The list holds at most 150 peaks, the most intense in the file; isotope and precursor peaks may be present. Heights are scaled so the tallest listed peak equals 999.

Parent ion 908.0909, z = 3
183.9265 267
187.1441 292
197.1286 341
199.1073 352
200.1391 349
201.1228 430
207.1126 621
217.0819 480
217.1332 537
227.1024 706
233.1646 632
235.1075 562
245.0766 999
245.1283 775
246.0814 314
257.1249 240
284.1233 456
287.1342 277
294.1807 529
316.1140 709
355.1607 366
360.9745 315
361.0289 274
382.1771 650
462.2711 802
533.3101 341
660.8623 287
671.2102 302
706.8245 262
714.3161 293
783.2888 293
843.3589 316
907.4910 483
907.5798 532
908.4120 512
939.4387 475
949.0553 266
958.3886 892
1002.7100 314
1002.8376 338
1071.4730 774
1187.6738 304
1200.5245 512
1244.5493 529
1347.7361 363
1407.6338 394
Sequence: IFTAM[Oxidation]GFGIATGPELELDEYNFDR
Confidence: toss-up, 60%
Alternative assignments: anything else [toss-up, 40%]
Precursor neutral mass: 2721.251 Da
Matched peaks:
a2	233.1646
y5	714.3161
y6	843.3589
y7	958.3886
y8	1071.4730
y9	1200.5245
Probably co-isolated: LTPFISSMGSMMAPAFK (2+, m/z 908.44): y2 294.1807, y4 462.2711, y5 533.3101, y9 939.4387, y12 1244.5493

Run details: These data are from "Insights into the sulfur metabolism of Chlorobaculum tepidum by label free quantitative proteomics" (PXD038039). Species: Chlorobaculum tepidum TLS. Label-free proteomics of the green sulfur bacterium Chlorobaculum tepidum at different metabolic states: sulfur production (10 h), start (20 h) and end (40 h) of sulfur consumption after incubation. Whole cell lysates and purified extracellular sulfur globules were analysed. The proteins had been digested by trypsin. Fragmentation method: HCD.